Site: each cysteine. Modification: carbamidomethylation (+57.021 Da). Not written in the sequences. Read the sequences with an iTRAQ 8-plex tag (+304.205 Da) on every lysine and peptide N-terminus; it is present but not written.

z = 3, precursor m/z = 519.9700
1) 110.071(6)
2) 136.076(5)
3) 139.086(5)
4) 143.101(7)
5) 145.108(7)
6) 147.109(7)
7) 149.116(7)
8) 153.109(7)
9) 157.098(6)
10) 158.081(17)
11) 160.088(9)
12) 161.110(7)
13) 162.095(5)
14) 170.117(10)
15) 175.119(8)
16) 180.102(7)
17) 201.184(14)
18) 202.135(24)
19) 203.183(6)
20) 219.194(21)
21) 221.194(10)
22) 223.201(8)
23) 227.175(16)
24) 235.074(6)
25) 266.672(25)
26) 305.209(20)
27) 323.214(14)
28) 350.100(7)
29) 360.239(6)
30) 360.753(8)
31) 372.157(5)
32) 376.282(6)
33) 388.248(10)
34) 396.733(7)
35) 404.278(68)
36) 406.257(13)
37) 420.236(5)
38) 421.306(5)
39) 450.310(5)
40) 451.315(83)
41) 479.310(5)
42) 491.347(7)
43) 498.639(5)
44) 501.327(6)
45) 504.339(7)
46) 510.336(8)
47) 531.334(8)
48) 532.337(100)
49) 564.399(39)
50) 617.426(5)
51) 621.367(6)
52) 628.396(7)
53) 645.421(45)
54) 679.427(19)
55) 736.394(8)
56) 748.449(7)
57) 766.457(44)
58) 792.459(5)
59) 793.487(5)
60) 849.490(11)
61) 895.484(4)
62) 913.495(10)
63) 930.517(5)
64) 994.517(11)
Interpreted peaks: y1 = 451.315; y2 = 564.399; y3 = 679.427; y4 = 766.457; y5 = 913.495; b1 = 404.278; b2 = 532.337; b3 = 645.421; b4 = 792.459; b6 = 994.517; y4-H2O = 748.449; y5-CH4SO = 849.490; y5-H2O = 895.484; b3-NH3 = 628.396; b6-CH4SO = 930.517; a1 = 376.282; a2 = 504.339; a3 = 617.426; p-CH4SO(3+) = 498.639; int(M[+15.9949]S) = 235.074; int(M[+15.9949]SD) = 350.100; whole tag = 305.209
Possible sequences:
- VQIM[+15.9949]SDLK | 90%
Mods: oxidation on M4
Formula: C54[13C]14H120N16[15N]2O20S
Precursor mass error: -11.3 ppm
Share of listed intensity explained: 58%
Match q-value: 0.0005
Protein: Lysine--tRNA ligase (PHATRDRAFT_42289, B7GAE4)
Organism: Phaeodactylum tricornutum
Observed mass: 1556.888 Da
Order not shown by the fragments: none

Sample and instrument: Sample origin: Phaeodactylum tricornutum. Sample details: material: cells. The digestion used trypsin. MS used: LTQ Orbitrap Velos.